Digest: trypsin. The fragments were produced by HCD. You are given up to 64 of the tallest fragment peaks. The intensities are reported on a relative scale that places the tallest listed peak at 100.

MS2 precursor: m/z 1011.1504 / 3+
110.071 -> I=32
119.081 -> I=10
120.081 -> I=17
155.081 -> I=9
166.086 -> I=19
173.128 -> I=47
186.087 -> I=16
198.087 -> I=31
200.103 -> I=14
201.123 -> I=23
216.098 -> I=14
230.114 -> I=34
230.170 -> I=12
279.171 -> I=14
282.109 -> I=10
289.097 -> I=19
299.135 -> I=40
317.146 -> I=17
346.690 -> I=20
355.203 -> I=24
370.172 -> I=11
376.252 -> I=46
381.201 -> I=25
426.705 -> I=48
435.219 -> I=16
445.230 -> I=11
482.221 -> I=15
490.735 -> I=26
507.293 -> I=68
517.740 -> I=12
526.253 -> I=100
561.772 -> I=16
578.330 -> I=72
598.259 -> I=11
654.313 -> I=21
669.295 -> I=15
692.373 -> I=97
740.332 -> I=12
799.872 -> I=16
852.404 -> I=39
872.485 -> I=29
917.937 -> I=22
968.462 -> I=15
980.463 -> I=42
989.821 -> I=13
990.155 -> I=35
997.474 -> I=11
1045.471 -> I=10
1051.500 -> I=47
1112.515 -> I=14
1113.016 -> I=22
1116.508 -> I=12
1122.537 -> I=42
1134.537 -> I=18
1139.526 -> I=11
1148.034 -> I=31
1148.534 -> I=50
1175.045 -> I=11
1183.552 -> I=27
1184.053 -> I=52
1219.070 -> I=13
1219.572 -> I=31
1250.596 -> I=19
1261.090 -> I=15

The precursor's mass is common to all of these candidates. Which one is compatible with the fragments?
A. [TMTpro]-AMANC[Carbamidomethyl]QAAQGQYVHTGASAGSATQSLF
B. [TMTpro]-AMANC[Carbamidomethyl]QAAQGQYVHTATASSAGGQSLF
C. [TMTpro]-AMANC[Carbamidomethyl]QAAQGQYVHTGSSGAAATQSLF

Candidate C. Count of matched b and y ions: 15 for A, 13 for B and 17 for C.

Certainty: confident, 99%
Fragment assignments: 166.086 (y1), 279.171 (y2), 376.252 (b1), 507.293 (b2), 578.330 (b3), 692.373 (b4), 852.404 (b5), 980.463 (b6), 1051.500 (b7), 1122.537 (b8), 1250.596 (b9), 917.937 (b14++), 968.462 (b15++), 1112.515 (b19++), 1148.034 (b20++), 1183.552 (b21++), 1219.070 (b22++), 1139.526 (b20-NH3++), 1175.045 (b21-NH3++), 1261.090 (b23-NH3++), 173.128 (internal-SL-CO), 186.087 (internal-AN), 198.087 (internal-QS-H2O), 200.103 (internal-QA), 201.123 (internal-SL), 216.098 (internal-QS), 230.114 (internal-TQ), 289.097 (internal-C[Carbamidomethyl]Q), 299.135 (internal-TQS-H2O), 317.146 (internal-TQS), 110.071 (imm H), 120.081 (imm F), 1113.016 (b19++ iso1), 1148.534 (b20++ iso1), 1184.053 (b21++ iso1), 1219.572 (b22++ iso1)